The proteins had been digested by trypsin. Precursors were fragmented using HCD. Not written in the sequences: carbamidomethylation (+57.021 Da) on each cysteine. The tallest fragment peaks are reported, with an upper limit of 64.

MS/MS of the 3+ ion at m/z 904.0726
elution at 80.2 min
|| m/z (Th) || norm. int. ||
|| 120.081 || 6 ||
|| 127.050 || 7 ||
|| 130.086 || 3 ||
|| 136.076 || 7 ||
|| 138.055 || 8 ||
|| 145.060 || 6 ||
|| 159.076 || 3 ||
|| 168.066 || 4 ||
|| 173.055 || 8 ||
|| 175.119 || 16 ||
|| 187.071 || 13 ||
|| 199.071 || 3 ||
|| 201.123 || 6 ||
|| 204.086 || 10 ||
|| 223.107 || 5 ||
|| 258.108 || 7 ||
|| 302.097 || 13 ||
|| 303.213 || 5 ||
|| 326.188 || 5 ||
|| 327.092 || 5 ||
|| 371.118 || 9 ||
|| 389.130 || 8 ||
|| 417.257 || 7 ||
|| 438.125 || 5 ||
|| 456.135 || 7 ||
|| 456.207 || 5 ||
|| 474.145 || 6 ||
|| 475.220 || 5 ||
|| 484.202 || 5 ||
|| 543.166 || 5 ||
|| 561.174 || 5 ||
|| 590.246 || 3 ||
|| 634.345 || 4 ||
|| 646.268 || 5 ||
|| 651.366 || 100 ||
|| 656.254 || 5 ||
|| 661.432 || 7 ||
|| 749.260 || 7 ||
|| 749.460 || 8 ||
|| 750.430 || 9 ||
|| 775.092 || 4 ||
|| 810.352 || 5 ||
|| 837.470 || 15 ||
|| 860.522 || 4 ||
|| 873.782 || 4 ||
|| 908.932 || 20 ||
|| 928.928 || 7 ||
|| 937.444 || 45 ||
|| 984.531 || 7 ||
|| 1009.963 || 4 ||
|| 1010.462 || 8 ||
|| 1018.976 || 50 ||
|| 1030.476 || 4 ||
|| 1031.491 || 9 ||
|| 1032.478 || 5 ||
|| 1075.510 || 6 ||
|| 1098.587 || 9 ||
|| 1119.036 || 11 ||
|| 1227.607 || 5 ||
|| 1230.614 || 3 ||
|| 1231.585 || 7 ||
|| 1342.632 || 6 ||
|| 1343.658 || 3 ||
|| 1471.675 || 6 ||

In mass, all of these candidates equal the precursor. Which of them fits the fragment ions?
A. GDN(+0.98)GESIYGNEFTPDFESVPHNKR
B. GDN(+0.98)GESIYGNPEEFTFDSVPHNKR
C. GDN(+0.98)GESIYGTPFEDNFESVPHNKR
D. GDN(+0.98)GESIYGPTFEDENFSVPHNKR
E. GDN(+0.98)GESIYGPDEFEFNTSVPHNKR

D
Counting the matched b and y ions gives 15 for A, 15 for B, 18 for C, 20 for D and 15 for E.

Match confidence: 99%
Ion assignments: F immonium 120.081, Y immonium 136.076, a2 145.060, internal-GE-CO 159.076, b2 173.055, y1 175.119, internal-GE 187.071, internal-SI 201.123, internal-N(+0.98)GE 302.097, y2 303.213, y5^2 326.188, b4-H2O 327.092, internal-N(+0.98)GES 389.130, y3 417.257, b5-H2O 456.135, b5 474.145, internal-PTFE 475.220, b6-H2O 543.166, b6 561.174, internal-PTFED 590.246, y5-NH3 634.345, y5 651.366, b7-H2O 656.254, y6 750.430, y7 837.470, y15^2 908.932, y16-NH3^2 928.928, y16^2 937.444, y8 984.531, y17-H2O^2 1009.963, y17-NH3^2 1010.462, y17^2 1018.976, y18^2 1075.510, y9 1098.587, y19^2 1119.036, y10 1227.607, y11 1342.632, y12 1471.675